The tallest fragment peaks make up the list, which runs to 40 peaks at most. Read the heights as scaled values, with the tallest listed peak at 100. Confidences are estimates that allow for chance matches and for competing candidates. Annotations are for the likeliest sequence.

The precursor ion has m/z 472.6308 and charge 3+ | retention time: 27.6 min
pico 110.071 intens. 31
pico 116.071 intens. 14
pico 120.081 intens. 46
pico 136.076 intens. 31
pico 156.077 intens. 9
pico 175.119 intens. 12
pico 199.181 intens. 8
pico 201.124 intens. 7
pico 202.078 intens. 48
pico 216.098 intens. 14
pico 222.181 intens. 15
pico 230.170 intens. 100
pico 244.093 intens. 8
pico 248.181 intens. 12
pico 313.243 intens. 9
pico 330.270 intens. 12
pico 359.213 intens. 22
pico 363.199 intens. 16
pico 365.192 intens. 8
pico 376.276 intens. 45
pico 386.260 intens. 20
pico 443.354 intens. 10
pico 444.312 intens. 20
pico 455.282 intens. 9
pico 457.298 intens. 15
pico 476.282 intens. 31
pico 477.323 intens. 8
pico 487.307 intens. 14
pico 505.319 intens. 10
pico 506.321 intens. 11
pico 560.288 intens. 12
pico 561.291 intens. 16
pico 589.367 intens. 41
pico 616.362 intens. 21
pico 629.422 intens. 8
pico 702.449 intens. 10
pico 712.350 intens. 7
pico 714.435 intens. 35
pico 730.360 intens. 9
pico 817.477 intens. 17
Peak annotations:
175.119 y1
363.199 y3
476.282 y4
589.367 y5
702.449 y6
817.477 y7
714.435 b4
330.270 a1
443.354 a2
230.170 tag ion
Match: K(+229.16)LQDILISTR (confidence 0.95)
Molecular formula: C60[13C]4H115N16[15N]O18
Theoretical neutral mass: 1414.8711 Da
Precursor error: -0.3 ppm
Bonds covered: 6 of 9
Order not shown by the fragments: K1-Q3, S8-T9

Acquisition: Taxonomy: Chryseobacterium sp. P567. Conditions of this sample: strain: WX1; material: cells; time: 24 h; medium: doxycycline degradation medium. Enzyme used for proteolysis: trypsin. Instrument used: Orbitrap Exploris 480. Fragmentation used: HCD.